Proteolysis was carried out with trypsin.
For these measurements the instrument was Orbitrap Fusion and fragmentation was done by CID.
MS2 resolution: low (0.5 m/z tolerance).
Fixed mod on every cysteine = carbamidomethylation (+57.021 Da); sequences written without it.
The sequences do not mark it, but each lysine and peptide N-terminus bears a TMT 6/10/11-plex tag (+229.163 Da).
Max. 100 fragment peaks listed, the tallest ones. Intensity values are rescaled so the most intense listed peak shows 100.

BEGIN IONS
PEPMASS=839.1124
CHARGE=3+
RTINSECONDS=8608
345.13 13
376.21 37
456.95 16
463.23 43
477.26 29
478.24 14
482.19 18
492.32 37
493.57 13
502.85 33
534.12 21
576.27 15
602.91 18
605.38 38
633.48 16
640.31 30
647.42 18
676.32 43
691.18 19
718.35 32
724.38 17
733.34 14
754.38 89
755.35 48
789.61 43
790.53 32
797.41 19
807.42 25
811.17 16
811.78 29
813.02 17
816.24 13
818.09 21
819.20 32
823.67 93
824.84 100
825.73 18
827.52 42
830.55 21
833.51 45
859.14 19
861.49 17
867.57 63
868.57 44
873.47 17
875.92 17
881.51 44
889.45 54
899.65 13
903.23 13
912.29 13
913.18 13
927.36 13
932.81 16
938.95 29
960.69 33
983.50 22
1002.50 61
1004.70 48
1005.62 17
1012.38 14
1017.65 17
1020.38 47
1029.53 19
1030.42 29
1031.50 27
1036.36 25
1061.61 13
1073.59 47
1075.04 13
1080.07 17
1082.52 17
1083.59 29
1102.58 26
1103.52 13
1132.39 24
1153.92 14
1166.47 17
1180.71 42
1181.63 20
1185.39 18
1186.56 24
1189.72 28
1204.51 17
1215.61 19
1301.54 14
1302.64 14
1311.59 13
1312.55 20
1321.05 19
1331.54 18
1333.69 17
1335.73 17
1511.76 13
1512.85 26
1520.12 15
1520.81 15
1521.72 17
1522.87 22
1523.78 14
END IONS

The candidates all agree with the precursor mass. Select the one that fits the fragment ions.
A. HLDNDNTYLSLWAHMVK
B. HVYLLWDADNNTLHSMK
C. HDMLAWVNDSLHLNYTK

C = HDMLAWVNDSLHLNYTK. Matched fragment ions of the b and y series: 6 for A, 4 for B and 22 for C.

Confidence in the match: 0.99
What each peak is: 376.21: y1; 477.26: y2; 482.19: b2; 492.32: b6(2+); 502.85: y6(2+); 602.91: y8(2+); 640.31: y3; 754.38: y4; 755.35: y4 M+1; 797.41: b5; 824.84: b12(2+); 833.51: prec-H2O(3+); 867.57: y5; 868.57: y5 M+1; 881.51: b13(2+); 983.50: b6; 1004.70: y6; 1005.62: y6 M+1; 1017.65: y15(2+); 1020.38: b15(2+); 1075.04: y16(2+); 1082.52: b7; 1204.51: y8; 1311.59: b9; 1511.76: b11